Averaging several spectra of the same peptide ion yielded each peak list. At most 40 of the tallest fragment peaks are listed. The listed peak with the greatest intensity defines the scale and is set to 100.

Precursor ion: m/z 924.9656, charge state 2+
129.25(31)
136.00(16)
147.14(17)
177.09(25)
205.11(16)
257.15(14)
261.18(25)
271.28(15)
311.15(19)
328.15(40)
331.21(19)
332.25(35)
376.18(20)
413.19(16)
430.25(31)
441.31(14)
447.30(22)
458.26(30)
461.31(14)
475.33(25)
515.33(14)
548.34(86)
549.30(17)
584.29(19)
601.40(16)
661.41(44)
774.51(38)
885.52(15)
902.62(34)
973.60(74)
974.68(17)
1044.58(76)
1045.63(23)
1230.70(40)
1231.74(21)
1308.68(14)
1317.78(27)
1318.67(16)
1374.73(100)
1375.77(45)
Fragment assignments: 147.14 (y1 +K); 261.18 (y3 +GG); 332.25 (y4 +A); 461.31 (y5 +E); 548.34 (y6 +S); 661.41 (y7 +I); 774.51 (y8 +L); 902.62 (y9 +Q); 973.60 (y10 +A); 1044.58 (y11 +A); 1230.70 (y12 +W); 1317.78 (y13 +S); 1374.73 (y14 +G); 205.11 (b2 +GF); 376.18 (b4 +GN); 475.33 (b5 +V); 129.25 (y1-H2O); 885.52 (y9-NH3); 458.26 (b5-NH3); 515.33 (b6-NH3); 601.40 (b7-H2O); 177.09 (a2); 447.30 (a5); 549.30 (y6 isotope); 974.68 (y10 isotope); 1045.63 (y11 isotope); 1231.74 (y12 isotope); 1318.67 (y13 isotope); 1375.77 (y14 isotope)
Best hit: GFGNVGSWAAQLISEAGGK
Match probability: 99%
Backbone bonds with an ion: 15 of 18
Source protein: Glutamate dehydrogenase (GDH1, Q43260)
Location: 213-231
Species: Zea mays
Order not fixed by the main ion series: G1-F2, G3-N4

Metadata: The sample was sourced from Zea mays. Note that fragmentation was by HCD. Fragment m/z values are accurate only to about 0.5.